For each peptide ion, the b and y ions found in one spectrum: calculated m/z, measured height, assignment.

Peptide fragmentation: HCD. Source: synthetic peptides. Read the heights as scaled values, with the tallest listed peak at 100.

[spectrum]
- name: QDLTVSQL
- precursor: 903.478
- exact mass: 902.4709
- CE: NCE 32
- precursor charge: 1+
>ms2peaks
[244.09, 100] [b2] [260.16, 19] [y2] [347.19, 26] [y3] [357.18, 81] [b3] [446.26, 9] [y4] [458.22, 63] [b4] [547.31, 7] [y5] [557.29, 15] [b5]

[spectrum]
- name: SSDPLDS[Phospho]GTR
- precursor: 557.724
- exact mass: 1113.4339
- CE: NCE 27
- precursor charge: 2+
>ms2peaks
[175.07, 13] [b2] [175.12, 6] [y1] [276.17, 2] [y2] [290.10, 16] [b3] [333.19, 6] [y3] [364.65, 1] [y6^2] [387.15, 4] [b4] [413.18, 100] [y7^2] [470.69, 29] [y8^2] [500.19, 5] [y4]
[514.21, 1] [y9^2] [615.21, 12] [y5] [825.35, 61] [y7] [940.38, 15] [y8]

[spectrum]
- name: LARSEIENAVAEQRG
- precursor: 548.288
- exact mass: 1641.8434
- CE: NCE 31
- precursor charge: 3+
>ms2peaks
[232.14, 1] [y2] [280.64, 2] [y5^2] [330.18, 3] [y6^2] [335.70, 1] [b6^2] [341.23, 2] [b3] [360.20, 18] [y3] [400.22, 4] [b7^2] [457.24, 17] [b8^2] [489.24, 22] [y4] [492.76, 14] [b9^2]
[542.29, 5] [b10^2] [557.30, 14] [b5] [560.28, 100] [y5] [659.35, 33] [y6] [670.39, 14] [b6] [730.38, 8] [y7] [799.43, 18] [b7] [844.43, 6] [y8] [913.47, 12] [b8] [984.51, 21] [b9]
[1083.58, 1] [b10]

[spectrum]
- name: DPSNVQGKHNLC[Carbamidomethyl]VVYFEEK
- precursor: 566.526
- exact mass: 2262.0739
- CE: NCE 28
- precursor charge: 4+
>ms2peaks
[147.11, 16] [y1] [213.09, 12] [b2] [276.16, 15] [y2] [276.64, 3] [y4^2] [300.12, 4] [b3] [358.17, 11] [y5^2] [397.54, 3] [b11^3] [405.20, 11] [y3] [407.70, 5] [y6^2] [414.16, 4] [b4]
[450.88, 23] [b12^3] [482.24, 3] [b9^2] [483.90, 4] [b13^3] [513.23, 8] [b5] [516.92, 2] [b14^3] [537.25, 3] [y8^2] [539.26, 7] [b10^2] [552.27, 38] [y4] [595.80, 8] [b11^2] [617.31, 5] [y15^3]
[655.33, 4] [y16^3] [675.81, 32] [b12^2] [684.34, 27] [y17^3] [715.33, 100] [y5] [716.69, 8] [y18^3] [725.35, 40] [b13^2] [774.88, 11] [b14^2] [811.90, 5] [y13^2] [814.40, 33] [y6] [856.41, 5] [b15^2]
[913.47, 10] [y7] [1073.50, 5] [y8]

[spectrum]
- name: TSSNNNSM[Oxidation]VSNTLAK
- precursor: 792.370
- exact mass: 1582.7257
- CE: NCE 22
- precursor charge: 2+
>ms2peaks
[147.11, 19] [y1] [189.09, 6] [b2] [218.15, 43] [y2] [331.23, 13] [y3] [390.16, 15] [b4] [432.28, 20] [y4] [504.20, 9] [b5] [546.32, 15] [y5] [618.25, 13] [b6] [633.36, 69] [y6]
[654.81, 33] [y12^2] [698.33, 100] [y13^2] [732.43, 30] [y7] [741.85, 23] [y14^2] [852.32, 12] [b8] [879.46, 26] [y8] [951.38, 13] [b9] [966.49, 51] [y9] [1080.54, 28] [y10] [1194.58, 23] [y11]
[1437.63, 12] [b14]

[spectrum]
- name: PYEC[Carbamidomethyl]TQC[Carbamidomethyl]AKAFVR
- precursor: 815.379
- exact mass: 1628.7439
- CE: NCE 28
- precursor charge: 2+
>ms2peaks
[175.12, 30] [y1] [261.12, 37] [b2] [274.19, 11] [y2] [390.17, 42] [b3] [421.26, 23] [y3] [492.29, 47] [y4] [550.20, 19] [b4] [620.39, 20] [y5] [620.80, 38] [y10^2] [651.24, 7] [b5]
[685.32, 100] [y11^2] [691.42, 25] [y6] [766.85, 81] [y12^2] [779.30, 14] [b6] [851.46, 47] [y7] [939.33, 5] [b7] [979.51, 41] [y8] [1010.37, 7] [b8] [1080.56, 48] [y9] [1138.47, 13] [b9]
[1209.50, 7] [b10] [1240.59, 54] [y10] [1369.64, 53] [y11] [1455.64, 10] [b12] [1532.70, 11] [y12]

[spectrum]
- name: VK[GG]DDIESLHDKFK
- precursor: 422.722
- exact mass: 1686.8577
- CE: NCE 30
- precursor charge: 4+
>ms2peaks
[147.11, 39] [y1] [171.61, 5] [b2^2] [229.12, 7] [b3^2] [263.15, 3] [y6^3] [286.64, 8] [b4^2] [292.16, 6] [y7^3] [294.18, 32] [y2] [337.68, 49] [y5^2] [342.21, 14] [b2] [394.23, 22] [y6^2]
[422.28, 31] [y3] [437.74, 80] [y7^2] [457.24, 10] [b3] [502.26, 100] [y8^2] [530.27, 7] [y12^3] [537.30, 43] [y4] [558.81, 37] [y9^2] [572.27, 64] [b4] [616.32, 20] [y10^2] [673.83, 48] [y11^2]
[674.36, 77] [y5] [685.35, 14] [b5] [787.45, 13] [y6] [874.48, 27] [y7] [1003.52, 16] [y8]

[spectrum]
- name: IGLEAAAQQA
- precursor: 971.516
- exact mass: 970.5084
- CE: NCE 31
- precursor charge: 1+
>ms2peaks
[171.11, 45] [b2] [218.11, 83] [y2] [284.20, 30] [b3] [346.17, 49] [y3] [413.24, 49] [b4] [417.21, 17] [y4] [484.28, 60] [b5] [488.25, 26] [y5] [555.31, 100] [b6] [559.28, 21] [y6]
[626.35, 83] [b7] [754.41, 57] [b8] [882.47, 28] [b9]

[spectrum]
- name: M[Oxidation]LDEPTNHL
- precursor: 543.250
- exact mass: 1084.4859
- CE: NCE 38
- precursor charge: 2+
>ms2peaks
[132.10, 10] [y1] [261.13, 35] [b2] [269.16, 100] [y2] [291.16, 13] [y5^2] [376.15, 23] [b3] [383.20, 31] [y3] [484.25, 15] [y4] [505.20, 8] [b4] [581.30, 94] [y5] [710.35, 13] [y6]
[825.37, 28] [y7]

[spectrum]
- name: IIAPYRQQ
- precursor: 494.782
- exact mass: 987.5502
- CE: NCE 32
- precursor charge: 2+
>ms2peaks
[227.18, 34] [b2] [298.21, 6] [b3] [346.18, 24] [y5^2] [381.70, 6] [y6^2] [594.30, 11] [y4] [691.35, 60] [y5] [762.39, 100] [y6] [875.47, 12] [y7]